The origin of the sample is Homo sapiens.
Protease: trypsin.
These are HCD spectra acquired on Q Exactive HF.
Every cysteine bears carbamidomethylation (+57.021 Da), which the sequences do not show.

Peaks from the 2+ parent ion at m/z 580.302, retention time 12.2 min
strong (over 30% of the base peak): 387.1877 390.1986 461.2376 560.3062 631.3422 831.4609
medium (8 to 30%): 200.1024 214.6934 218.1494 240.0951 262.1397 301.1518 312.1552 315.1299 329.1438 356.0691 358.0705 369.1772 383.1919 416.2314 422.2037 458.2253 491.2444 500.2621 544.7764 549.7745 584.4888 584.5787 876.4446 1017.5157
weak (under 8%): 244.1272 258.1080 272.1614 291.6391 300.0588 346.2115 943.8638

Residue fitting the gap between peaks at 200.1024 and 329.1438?
The spacing comes out at 129.0414. That corresponds to glutamate (E), residue mass 129.0426.

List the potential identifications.
1. AAGEK[+72.0211]AVAGADK, 0.90

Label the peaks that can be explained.
200.1024 (b3) | 244.1272 (y2-H2O) | 258.1080 (internal AGE) | 262.1397 (y2) | 272.1614 (internal K[+72.0211]A) | 301.1518 (a4) | 315.1299 (internal AGAD) | 329.1438 (b4) | 369.1772 (internal GEK[+72.0211]-H2O) | 387.1877 (internal GEK[+72.0211]) | 390.1986 (y4) | 416.2314 (y8(2+)) | 458.2253 (internal AGEK[+72.0211]) | 461.2376 (y5) | 500.2621 (y10-H2O(2+)) | 544.7764 (y11(2+)) | 560.3062 (y6) | 631.3422 (y7) | 831.4609 (y8) | 1017.5157 (y10)